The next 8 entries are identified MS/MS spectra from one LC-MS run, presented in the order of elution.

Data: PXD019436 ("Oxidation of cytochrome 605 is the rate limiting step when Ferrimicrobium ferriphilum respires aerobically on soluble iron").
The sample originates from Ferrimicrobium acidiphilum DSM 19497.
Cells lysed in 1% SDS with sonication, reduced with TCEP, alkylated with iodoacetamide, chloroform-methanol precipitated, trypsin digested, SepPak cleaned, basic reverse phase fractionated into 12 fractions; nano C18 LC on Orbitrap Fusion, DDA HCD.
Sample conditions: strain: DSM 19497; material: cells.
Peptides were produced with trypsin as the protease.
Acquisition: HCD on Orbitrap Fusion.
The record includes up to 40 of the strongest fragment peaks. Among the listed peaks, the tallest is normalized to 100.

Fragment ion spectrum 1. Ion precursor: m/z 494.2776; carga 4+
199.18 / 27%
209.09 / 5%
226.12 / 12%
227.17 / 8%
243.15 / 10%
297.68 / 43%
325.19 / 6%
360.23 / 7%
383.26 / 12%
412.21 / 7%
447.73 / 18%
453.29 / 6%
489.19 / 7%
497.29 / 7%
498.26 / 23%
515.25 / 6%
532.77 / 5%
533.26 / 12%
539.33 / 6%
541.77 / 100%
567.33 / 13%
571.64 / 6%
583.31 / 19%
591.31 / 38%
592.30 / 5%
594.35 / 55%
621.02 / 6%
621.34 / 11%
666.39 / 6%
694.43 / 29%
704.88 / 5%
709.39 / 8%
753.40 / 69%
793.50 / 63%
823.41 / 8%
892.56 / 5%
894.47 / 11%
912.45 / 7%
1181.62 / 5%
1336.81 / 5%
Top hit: LLNKPAGVVSTANDPHGRK, 99%
Theoretical neutral mass: 1973.0807 Da | Precursor mass error: +0.3 ppm | Source protein: Pseudouridine synthase (rluB, A0A0D8FSC5) | Residues: 58-76 | Order taken from the database: N3-K4, A6-G7, G17-K19
Peak assignments: 199.18 [a2] | 226.12 [internal-PAG] | 227.17 [b2] | 243.15 [internal-NK] | 297.68 [y5²⁺] | 325.19 [internal-PAGV] | 360.23 [y3] | 412.21 [y7²⁺] | 447.73 [y8²⁺] | 453.29 [internal-LNKP] | 497.29 [y4] | 498.26 [y9²⁺] | 532.77 [y10-H2O²⁺] | 533.26 [y10-NH3²⁺] | 541.77 [y10²⁺] | 583.31 [y17³⁺] | 591.31 [y11²⁺] | 594.35 [y5] | 694.43 [b7] | 704.88 [y14²⁺] | 709.39 [y6] | 753.40 [y15²⁺] | 793.50 [b8] | 892.56 [b9] | 894.47 [y8] | 1181.62 [y11]

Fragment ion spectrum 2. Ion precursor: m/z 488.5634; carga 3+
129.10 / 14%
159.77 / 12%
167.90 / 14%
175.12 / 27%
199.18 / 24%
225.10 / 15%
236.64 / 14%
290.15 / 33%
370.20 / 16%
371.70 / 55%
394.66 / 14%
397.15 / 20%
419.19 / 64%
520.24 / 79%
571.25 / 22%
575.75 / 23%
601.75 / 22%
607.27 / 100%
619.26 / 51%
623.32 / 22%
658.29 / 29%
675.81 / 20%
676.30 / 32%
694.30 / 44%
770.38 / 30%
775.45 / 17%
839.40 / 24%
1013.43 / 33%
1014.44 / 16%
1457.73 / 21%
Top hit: LLSHGDFSSTEDR, 99%
Theoretical neutral mass: 1462.6688 Da | Precursor mass error: -0.3 ppm | Source protein: DNA primase (dnaG1, A0A0D8FRR7) | Residues: 372-384 | Order taken from the database: G5-D6
Peak assignments: 175.12 [y1] | 199.18 [a2] | 225.10 [internal-SH] | 290.15 [y2] | 397.15 [internal-SHGD] | 419.19 [y3] | 520.24 [y4] | 575.75 [y10²⁺] | 607.27 [y5] | 619.26 [y11²⁺] | 623.32 [b6] | 675.81 [y12²⁺] | 694.30 [y6] | 770.38 [b7] | 839.40 [b8-H2O] | 1013.43 [y9]

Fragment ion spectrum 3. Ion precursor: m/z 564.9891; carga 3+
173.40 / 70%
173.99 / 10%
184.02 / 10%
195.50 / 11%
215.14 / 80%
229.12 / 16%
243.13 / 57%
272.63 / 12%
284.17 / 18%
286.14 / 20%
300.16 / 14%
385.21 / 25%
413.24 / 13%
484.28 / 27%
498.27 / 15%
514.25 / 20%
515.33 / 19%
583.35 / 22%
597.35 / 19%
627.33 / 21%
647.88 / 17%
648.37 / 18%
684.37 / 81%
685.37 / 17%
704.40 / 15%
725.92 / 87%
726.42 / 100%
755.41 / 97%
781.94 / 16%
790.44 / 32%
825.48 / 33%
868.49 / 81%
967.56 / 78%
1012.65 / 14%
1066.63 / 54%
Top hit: LEGVEVVVLASVVDHK, 99%
Theoretical neutral mass: 1691.9458 Da | Precursor mass error: -0.2 ppm | Source protein: Alanine--tRNA ligase (alaS, A0A0D8FXD1) | Residues: 778-793 | Order taken from the database: V13-D14, H15-K16
Peak assignments: 215.14 [a2] | 229.12 [internal-VE] | 243.13 [b2] | 284.17 [y2] | 286.14 [internal-EGV] | 300.16 [b3] | 385.21 [internal-GVEV] | 484.28 [y9²⁺] | 498.27 [y4] | 583.35 [y11²⁺] | 597.35 [y5] | 627.33 [b6] | 647.88 [y12²⁺] | 648.37 [y12²⁺ M+1] | 684.37 [y6] | 725.92 [y14²⁺] | 726.42 [y14²⁺ M+1] | 755.41 [y7] | 781.94 [y15-NH3²⁺] | 790.44 [y15²⁺] | 825.48 [b8] | 868.49 [y8] | 967.56 [y9] | 1066.63 [y10]

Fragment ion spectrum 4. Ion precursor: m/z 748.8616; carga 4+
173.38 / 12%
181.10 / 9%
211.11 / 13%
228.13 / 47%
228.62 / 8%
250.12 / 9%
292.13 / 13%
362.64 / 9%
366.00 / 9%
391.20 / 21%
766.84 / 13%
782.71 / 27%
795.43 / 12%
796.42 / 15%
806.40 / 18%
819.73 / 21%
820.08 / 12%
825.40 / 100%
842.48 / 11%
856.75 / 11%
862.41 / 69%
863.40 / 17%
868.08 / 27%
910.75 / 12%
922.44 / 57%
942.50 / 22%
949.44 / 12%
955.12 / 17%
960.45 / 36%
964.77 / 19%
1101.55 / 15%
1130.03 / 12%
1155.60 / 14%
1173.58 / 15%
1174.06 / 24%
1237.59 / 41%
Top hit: INYQGASGNENFNKYHNVFSSFEVVK, 90%
Theoretical neutral mass: 2991.4151 Da | Precursor mass error: +0.7 ppm | Source protein: Leucine-binding protein domain-containing protein (FEAC_21700, A0A0D8FSZ8) | Residues: 387-412 | Order taken from the database: N9-H16, N17-V18, S20-V25
Peak assignments: 211.11 [b2-NH3] | 228.13 [b2] | 292.13 [internal-YQ] | 391.20 [b3] | 782.71 [y20³⁺] | 795.43 [y7] | 806.40 [y21³⁺] | 825.40 [y22³⁺] | 868.08 [y23³⁺] | 922.44 [y24³⁺] | 942.50 [y8] | 949.44 [b25³⁺] | 960.45 [y25³⁺] | 1101.55 [y18²⁺] | 1130.03 [y19²⁺] | 1155.60 [y10] | 1173.58 [y20²⁺] | 1237.59 [y22²⁺]

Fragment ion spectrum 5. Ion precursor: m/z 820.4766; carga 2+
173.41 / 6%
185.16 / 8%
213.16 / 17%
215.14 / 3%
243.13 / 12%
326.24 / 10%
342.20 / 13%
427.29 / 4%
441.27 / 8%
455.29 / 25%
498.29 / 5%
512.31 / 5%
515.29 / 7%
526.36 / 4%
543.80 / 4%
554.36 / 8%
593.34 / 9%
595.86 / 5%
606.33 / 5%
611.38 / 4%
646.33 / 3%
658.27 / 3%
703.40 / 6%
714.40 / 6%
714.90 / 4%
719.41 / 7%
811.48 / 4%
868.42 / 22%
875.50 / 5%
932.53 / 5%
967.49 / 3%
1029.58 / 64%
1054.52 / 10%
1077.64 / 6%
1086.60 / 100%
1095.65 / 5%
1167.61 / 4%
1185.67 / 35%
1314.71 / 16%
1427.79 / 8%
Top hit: LVLEVGPGGVLTNLMK, 99%
Theoretical neutral mass: 1638.9379 Da | Precursor mass error: +0.5 ppm | Source protein: [acyl-carrier-protein] S-malonyltransferase (baeC, A0A0D8FSJ5) | Residues: 264-279 | Order taken from the database: L1-V2, G9-V10, T12-K16
Peak assignments: 185.16 [a2] | 213.16 [b2] | 215.14 [internal-LT] | 243.13 [internal-LE] | 326.24 [b3] | 342.20 [internal-VLE] | 427.29 [a4] | 441.27 [internal-VLEV] | 455.29 [b4] | 515.29 [y10²⁺] | 526.36 [a5] | 543.80 [y11²⁺] | 554.36 [b5] | 593.34 [y12²⁺] | 606.33 [y5] | 611.38 [b6] | 714.40 [y14²⁺] | 719.41 [y6] | 811.48 [p-H2O²⁺] | 875.50 [y8] | 932.53 [y9] | 1029.58 [y10] | 1086.60 [y11] | 1185.67 [y12] | 1314.71 [y13] | 1427.79 [y14]

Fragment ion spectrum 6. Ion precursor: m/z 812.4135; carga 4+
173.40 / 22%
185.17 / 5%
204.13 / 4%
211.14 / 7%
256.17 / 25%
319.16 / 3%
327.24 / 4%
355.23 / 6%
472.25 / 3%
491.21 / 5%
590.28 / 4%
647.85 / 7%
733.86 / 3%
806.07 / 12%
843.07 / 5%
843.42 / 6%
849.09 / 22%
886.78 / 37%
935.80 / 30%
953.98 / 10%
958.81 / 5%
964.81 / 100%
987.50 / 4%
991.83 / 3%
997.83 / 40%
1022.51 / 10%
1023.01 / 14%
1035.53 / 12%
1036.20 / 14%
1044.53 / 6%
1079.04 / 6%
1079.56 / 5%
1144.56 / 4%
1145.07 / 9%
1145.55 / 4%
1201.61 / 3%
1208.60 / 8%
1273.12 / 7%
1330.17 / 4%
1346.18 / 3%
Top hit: AALVSFLEGAMLHGVFHGDLHGGNLLVGDDGK, 99%
Theoretical neutral mass: 3245.6292 Da | Precursor mass error: -1.3 ppm | Source protein: ABC1 atypical kinase-like domain-containing protein (ubiB1, A0A0D8FSK2) | Residues: 317-348 | Order taken from the database: G9-A10, G14-H17, G18-D19, L20-H21, G23-L26, G28-D29, G31-K32
Peak assignments: 204.13 [y2] | 256.17 [b3] | 319.16 [y3] | 327.24 [a4] | 355.23 [b4] | 491.21 [y5] | 590.28 [y6] | 647.85 [y13²⁺] | 733.86 [y15²⁺] | 806.07 [y24³⁺] | 849.09 [y25³⁺] | 886.78 [y26³⁺] | 935.80 [y27³⁺] | 953.98 [y19²⁺] | 964.81 [y28³⁺] | 987.50 [y10] | 997.83 [y29³⁺] | 1022.51 [y20²⁺] | 1023.01 [y20²⁺ M+1] | 1035.53 [y30³⁺] | 1044.53 [y11] | 1079.04 [y21²⁺] | 1144.56 [y22²⁺] | 1145.07 [y22²⁺ M+1] | 1208.60 [y24²⁺] | 1273.12 [y25²⁺]

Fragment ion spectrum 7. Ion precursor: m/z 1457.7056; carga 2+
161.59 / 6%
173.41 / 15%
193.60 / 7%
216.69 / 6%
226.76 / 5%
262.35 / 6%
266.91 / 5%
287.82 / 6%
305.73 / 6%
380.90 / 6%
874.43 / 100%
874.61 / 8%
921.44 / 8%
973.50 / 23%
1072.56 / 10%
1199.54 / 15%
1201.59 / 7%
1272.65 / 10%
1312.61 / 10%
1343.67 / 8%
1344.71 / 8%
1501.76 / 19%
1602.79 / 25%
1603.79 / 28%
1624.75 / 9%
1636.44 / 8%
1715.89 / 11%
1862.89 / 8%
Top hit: TDLYLADEMFITGTAAEVVPVSSVDDR, 90%
Theoretical neutral mass: 2913.3954 Da | Precursor mass error: +0.4 ppm | Source protein: Branched-chain-amino-acid aminotransferase (ilvE2, A0A0D8FYL4) | Residues: 244-270 | Order taken from the database: T1-F10, G13-T14, P20-R27
Peak assignments: 874.43 [y8] | 973.50 [y9] | 1072.56 [y10] | 1199.54 [b10] | 1201.59 [y11] | 1272.65 [y12] | 1312.61 [b11] | 1343.67 [y13] | 1501.76 [y15] | 1602.79 [y16] | 1603.79 [y16 M+1] | 1624.75 [b15-H2O] | 1715.89 [y17]

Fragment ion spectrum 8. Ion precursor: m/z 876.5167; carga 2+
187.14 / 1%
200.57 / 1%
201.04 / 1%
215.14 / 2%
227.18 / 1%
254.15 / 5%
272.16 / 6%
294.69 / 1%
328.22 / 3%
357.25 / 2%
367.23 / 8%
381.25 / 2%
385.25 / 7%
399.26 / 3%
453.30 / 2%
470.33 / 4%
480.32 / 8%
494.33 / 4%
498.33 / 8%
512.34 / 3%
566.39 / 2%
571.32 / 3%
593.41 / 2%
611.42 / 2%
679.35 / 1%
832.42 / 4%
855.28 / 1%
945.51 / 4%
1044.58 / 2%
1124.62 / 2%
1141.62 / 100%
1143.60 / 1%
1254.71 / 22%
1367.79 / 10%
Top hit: AVTILLPVINETEALR, 90%
Theoretical neutral mass: 1751.0193 Da | Precursor mass error: -0.3 ppm | Source protein: Glycosyl transferase family 2 (FEAC_13890, A0A0D8FX89) | Residues: 12-27 | Order taken from the database: A1-T3, N10-R16
Peak assignments: 187.14 [internal-TI-CO] | 215.14 [internal-TI] | 227.18 [internal-IL] | 254.15 [b3-H2O] | 272.16 [b3] | 328.22 [internal-TIL] | 357.25 [a4] | 367.23 [b4-H2O] | 385.25 [b4] | 470.33 [a5] | 480.32 [b5-H2O] | 498.33 [b5] | 571.32 [y10²⁺] | 593.41 [b6-H2O] | 611.42 [b6] | 832.42 [y7] | 945.51 [y8] | 1044.58 [y9] | 1141.62 [y10] | 1254.71 [y11] | 1367.79 [y12]